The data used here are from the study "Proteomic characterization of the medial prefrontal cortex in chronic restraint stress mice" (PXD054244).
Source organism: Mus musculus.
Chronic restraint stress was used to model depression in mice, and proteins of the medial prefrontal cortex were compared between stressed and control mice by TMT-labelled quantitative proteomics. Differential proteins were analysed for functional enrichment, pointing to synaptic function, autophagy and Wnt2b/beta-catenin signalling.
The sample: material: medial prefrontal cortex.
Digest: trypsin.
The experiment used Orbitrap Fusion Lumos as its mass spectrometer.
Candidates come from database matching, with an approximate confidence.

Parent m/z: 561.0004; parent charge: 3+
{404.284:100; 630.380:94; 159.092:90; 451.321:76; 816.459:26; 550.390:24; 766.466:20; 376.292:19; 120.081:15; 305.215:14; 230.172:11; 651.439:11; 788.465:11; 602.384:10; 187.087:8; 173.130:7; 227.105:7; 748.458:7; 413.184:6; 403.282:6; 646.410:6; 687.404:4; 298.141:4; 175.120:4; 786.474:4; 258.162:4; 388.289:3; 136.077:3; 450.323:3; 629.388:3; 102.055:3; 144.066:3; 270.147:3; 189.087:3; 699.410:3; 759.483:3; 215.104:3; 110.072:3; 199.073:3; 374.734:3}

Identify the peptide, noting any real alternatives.
[+304.2071]-VPEWVDTVK[+304.2071] - very high

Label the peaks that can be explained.
imm(E): 102.055
imm(W): 159.092
int(VD): 215.104
int(PE): 227.105
intact tag: 305.215
y(4)-H2O++: 374.734
a(1): 376.292
b(1): 404.284
int(PEW): 413.184
y(1): 451.321
y(2): 550.390
a(3): 602.384
b(3): 630.380
y(3): 651.439
y(4)-H2O: 748.458
y(4): 766.466
a(4): 788.465
b(4): 816.459

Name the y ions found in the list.
y1, y2, y3 and y4.

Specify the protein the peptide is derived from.
Small ribosomal subunit protein eS19 (Rps19, Q9CZX8), residues 30 to 38.

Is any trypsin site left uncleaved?
Missed sites: 0.